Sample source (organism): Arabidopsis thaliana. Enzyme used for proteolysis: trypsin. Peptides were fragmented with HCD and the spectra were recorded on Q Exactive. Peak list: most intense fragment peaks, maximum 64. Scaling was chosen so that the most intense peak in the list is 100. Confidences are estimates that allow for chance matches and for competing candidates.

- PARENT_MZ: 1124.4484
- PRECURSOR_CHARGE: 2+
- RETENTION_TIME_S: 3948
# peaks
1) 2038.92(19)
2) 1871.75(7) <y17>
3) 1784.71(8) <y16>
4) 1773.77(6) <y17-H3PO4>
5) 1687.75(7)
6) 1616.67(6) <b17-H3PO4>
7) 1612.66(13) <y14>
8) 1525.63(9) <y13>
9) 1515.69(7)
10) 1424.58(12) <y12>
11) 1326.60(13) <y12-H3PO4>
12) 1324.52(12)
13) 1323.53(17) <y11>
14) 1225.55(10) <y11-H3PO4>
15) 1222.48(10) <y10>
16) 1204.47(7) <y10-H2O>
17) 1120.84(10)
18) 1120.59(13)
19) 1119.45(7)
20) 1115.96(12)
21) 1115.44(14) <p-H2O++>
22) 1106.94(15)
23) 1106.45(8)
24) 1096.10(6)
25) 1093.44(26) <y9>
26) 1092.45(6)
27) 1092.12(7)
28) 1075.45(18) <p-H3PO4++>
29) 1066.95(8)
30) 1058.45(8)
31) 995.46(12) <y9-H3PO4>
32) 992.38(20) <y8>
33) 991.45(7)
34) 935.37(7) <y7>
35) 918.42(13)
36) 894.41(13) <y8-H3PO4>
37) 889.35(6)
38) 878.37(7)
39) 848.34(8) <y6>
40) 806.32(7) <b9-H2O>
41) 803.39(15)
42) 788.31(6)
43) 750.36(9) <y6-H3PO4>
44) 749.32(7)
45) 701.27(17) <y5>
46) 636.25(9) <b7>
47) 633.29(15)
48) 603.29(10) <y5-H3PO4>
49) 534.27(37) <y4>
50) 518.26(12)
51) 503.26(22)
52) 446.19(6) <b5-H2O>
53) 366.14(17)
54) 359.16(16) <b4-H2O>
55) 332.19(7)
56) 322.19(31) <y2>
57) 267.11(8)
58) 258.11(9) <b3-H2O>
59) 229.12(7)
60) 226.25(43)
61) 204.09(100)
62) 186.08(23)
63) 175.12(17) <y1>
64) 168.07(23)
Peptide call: SSTTSGDSTTTETGSFS[+79.9663]PDFR (almost certain)
Elemental formula: C88H135N24O43P; Theoretical neutral mass: 2246.8852 Da; Mass error: -1.3 ppm; Bonds covered: 15 of 20; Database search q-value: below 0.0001; Measured neutral mass: 2246.882 Da; Order not shown by the fragments: S1-T4, G6-D7, P18-D19